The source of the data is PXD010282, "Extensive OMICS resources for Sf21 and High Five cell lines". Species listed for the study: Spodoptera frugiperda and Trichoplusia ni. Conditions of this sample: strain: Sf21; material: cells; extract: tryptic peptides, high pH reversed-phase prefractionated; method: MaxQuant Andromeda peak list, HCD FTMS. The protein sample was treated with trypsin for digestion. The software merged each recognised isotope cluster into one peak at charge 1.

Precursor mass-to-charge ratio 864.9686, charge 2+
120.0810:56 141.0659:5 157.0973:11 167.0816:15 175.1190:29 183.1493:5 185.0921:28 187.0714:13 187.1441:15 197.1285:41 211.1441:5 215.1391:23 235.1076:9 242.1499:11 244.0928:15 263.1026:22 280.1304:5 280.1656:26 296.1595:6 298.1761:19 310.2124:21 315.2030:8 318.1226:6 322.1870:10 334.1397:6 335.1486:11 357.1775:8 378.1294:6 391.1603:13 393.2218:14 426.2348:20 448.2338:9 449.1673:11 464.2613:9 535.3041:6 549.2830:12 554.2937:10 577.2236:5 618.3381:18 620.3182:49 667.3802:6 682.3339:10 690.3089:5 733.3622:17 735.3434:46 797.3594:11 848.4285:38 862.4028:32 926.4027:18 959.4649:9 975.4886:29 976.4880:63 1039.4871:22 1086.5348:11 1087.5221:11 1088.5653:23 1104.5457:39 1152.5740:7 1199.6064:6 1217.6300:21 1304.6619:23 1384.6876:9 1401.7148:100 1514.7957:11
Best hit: LTLPSLQQIDATLC[+57.0215]R (almost certain, 99%)
Error: -0.8 ppm
Matched intensity: 66%
Bond coverage: 13 of 14
Fragment ions:
120.0810 56 n/a
141.0659 5 n/a
157.0973 11 int PS-CO
167.0816 15 int PS-H2O
175.1190 29 y1
183.1493 5 int LP-CO
185.0921 28 int PS
187.0714 13 int DA
187.1441 15 a2
197.1285 41 b2-H2O
211.1441 5 int LP
215.1391 23 b2
235.1076 9 n/a
242.1499 11 int LQ
244.0928 15 n/a
263.1026 22 n/a
280.1304 5 n/a
280.1656 26 int LPS-H2O
296.1595 6 n/a
298.1761 19 int LPS
310.2124 21 b3-H2O
315.2030 8 n/a
318.1226 6 y2-NH3
322.1870 10 n/a
334.1397 6 n/a
335.1486 11 y2
357.1775 8 int QID
378.1294 6 n/a
391.1603 13 n/a
393.2218 14 n/a
426.2348 20 int PSLQ
448.2338 9 y3
449.1673 11 n/a
464.2613 9 n/a
535.3041 6 n/a
549.2830 12 y4
554.2937 10 int PSLQQ
577.2236 5 n/a
618.3381 18 n/a
620.3182 49 y5
667.3802 6 int PSLQQI
682.3339 10 n/a
690.3089 5 n/a
733.3622 17 n/a
735.3434 46 y6
797.3594 11 n/a
848.4285 38 y7
862.4028 32 n/a
926.4027 18 n/a
959.4649 9 y8-NH3
975.4886 29 n/a
976.4880 63 y8
1039.4871 22 n/a
1086.5348 11 y9-H2O
1087.5221 11 y9-NH3
1088.5653 23 n/a
1104.5457 39 y9
1152.5740 7 n/a
1199.6064 6 n/a
1217.6300 21 y10
1304.6619 23 y11
1384.6876 9 y12-NH3
1401.7148 100 y12
1514.7957 11 y13